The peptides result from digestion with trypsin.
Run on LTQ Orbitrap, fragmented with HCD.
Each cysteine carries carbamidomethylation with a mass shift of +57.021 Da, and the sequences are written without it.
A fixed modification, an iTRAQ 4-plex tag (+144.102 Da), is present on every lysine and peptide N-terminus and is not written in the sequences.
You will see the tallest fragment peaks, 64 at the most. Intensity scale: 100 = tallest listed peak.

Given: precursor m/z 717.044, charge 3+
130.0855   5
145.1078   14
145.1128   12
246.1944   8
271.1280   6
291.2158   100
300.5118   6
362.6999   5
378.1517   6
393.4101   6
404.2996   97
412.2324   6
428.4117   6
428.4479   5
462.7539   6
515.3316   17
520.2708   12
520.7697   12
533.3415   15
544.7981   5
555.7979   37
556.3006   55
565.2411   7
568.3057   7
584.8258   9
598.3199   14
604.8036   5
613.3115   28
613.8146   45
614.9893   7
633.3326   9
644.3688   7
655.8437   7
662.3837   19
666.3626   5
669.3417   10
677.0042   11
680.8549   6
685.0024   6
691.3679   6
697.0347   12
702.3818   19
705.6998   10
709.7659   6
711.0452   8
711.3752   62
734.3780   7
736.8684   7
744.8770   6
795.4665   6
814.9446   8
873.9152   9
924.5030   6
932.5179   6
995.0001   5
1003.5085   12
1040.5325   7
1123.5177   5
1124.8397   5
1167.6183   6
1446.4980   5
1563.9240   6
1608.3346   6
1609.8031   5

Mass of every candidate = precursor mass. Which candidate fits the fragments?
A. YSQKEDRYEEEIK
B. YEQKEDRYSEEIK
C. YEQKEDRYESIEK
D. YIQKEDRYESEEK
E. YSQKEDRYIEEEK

A, which is YSQKEDRYEEEIK.

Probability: 99%
Ion assignments: 145.1078 = intact tag | 291.2158 = y1 | 404.2996 = y2 | 462.7539 = b5^2+ | 515.3316 = y3-H2O | 520.2708 = b6^2+ | 520.7697 = b6^2+ 13C | 533.3415 = y3 | 555.7979 = y7^2+ | 598.3199 = b7^2+ | 604.8036 = y8-NH3^2+ | 613.3115 = y8^2+ | 644.3688 = y4-H2O | 662.3837 = y4 | 711.0452 = precursor-H2O^3+ | 711.3752 = precursor-NH3^3+ | 795.4665 = b4 | 924.5030 = b5